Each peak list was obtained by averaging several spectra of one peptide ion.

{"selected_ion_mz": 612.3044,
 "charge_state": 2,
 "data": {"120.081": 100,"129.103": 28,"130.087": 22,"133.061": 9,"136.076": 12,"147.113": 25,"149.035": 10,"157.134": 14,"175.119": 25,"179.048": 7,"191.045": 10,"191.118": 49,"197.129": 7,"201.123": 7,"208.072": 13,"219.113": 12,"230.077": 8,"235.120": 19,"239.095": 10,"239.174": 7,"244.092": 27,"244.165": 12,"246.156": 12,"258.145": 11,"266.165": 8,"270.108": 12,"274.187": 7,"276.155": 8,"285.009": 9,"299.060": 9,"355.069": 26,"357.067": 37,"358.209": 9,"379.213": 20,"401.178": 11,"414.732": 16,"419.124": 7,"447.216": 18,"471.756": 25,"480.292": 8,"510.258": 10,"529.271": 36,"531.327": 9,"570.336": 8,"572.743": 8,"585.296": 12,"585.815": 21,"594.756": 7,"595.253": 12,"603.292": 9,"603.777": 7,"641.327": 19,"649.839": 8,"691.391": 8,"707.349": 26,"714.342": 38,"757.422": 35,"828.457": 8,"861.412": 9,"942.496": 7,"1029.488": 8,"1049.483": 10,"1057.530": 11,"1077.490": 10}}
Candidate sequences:
1) REDALEFSEK (85%)
Modifications: none
Calculated mass: 1222.5830 Da
Intensity explained: 30%
Bond coverage: 6 of 9
Order not fixed by the main ion series: R1-D3, A4-L5
Assigned peaks: 120.08 -> immonium F, 129.10 -> y1-H2O, 130.09 -> y1-NH3, 147.11 -> y1, 258.15 -> y2-H2O, 276.16 -> y2, 401.18 -> b3, 510.26 -> y4, 585.30 -> b5, 603.29 -> precursor-H2O 2+, 714.34 -> b6, 861.41 -> b7, 1049.48 -> y9-H2O, 1077.49 -> b9

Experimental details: Organism of origin: Escherichia coli. How were the ions fragmented? By HCD.